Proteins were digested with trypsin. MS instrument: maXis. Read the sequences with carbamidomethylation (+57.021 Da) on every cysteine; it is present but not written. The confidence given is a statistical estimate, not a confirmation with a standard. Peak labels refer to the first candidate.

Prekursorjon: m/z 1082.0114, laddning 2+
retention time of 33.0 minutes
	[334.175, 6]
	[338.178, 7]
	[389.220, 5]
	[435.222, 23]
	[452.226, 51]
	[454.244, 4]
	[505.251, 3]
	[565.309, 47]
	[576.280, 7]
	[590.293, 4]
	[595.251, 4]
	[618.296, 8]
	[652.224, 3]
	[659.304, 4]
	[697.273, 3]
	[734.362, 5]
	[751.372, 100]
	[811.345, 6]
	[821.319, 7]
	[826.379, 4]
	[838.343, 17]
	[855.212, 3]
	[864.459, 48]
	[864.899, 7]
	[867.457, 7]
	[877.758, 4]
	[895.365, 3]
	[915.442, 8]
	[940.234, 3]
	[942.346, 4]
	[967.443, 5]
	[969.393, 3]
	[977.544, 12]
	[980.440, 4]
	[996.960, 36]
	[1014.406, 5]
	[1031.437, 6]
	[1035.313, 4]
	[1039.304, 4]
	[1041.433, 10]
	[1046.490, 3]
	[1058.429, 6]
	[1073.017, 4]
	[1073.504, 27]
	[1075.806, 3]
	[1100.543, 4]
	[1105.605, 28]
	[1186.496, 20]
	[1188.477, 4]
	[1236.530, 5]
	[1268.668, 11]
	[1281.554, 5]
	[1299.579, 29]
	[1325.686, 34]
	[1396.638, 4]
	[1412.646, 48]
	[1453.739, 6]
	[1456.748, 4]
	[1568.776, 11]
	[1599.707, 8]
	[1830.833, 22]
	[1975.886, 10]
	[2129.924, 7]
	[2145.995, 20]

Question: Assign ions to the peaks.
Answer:
334.175: b3
338.178: y2
435.222: b4
452.226: y3
565.309: y4
595.251: b5
751.372: y6
821.319: b7-NH3
838.343: b7
864.459: y7
864.899: y14^2+
895.365: b8
915.442: y15^2+
977.544: y8
996.960: y16^2+
1046.490: y17^2+
1058.429: b9
1073.017: precursor-H2O^2+
1073.504: precursor-NH3^2+
1105.605: y9
1186.496: b10
1268.668: y10
1281.554: b11-H2O
1299.579: b11
1325.686: y11
1412.646: b12
1568.776: y13
1975.886: y16-NH3

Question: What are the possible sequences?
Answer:
1) AVYTCNEGYQLLGEINYR: 0.99